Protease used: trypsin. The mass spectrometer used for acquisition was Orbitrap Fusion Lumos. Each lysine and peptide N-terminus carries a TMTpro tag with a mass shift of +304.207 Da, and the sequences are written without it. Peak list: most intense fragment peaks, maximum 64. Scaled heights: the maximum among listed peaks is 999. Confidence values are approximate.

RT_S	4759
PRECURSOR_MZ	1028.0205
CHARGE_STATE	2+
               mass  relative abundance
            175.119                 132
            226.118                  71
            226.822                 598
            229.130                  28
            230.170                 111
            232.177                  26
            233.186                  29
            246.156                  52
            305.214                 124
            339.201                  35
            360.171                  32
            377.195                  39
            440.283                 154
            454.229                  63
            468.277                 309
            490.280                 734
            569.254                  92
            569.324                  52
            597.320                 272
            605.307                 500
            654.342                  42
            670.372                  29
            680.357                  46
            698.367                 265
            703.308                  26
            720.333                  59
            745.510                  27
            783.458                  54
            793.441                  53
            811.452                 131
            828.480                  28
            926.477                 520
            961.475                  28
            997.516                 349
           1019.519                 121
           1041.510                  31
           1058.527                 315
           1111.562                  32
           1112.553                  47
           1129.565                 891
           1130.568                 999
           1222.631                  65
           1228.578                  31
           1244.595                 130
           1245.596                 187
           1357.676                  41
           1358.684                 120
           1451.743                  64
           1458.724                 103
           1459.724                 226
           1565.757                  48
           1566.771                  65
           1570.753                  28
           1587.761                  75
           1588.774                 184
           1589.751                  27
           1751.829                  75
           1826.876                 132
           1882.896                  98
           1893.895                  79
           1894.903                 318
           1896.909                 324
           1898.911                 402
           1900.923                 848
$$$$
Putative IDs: {"YETIDAPQIDDLMAR": "99%"}
Modified residues: only the fixed ones
Formula: C83[13C]7H144N20[15N]2O30S
Calculated monoisotopic mass: 2054.0315 Da
Precursor error: -2.5 ppm
Share of listed intensity explained: 65%
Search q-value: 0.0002
Measured neutral mass: 2054.026 Da
Order not shown by the fragments: none
What each peak is: 175.119: y(1), 246.156: y(2), 377.195: y(3), 490.280: y(4), 605.307: y(5), 720.333: y(6), 961.475: y(8), 1058.527: y(9), 1129.565: y(10), 1244.595: y(11), 1357.676: y(12), 1458.724: y(13), 1587.761: y(14), 468.277: b(1), 597.320: b(2), 698.367: b(3), 811.452: b(4), 926.477: b(5), 997.516: b(6), 1222.631: b(8), 1565.757: b(11), 229.130: y(2)-NH3, 360.171: y(3)-NH3, 703.308: y(6)-NH3, 1041.510: y(9)-NH3, 1111.562: y(10)-H2O, 1570.753: y(14)-NH3, 680.357: b(3)-H2O, 793.441: b(4)-H2O, 440.283: a(1), 569.324: a(2), 670.372: a(3), 783.458: a(4), 226.118: internal PQ, 339.201: internal PQI, 454.229: internal PQID, 569.254: internal PQIDD, 305.214: tag ion, 1130.568: y(10) 13C, 1245.596: y(11) 13C, 1566.771: b(11) 13C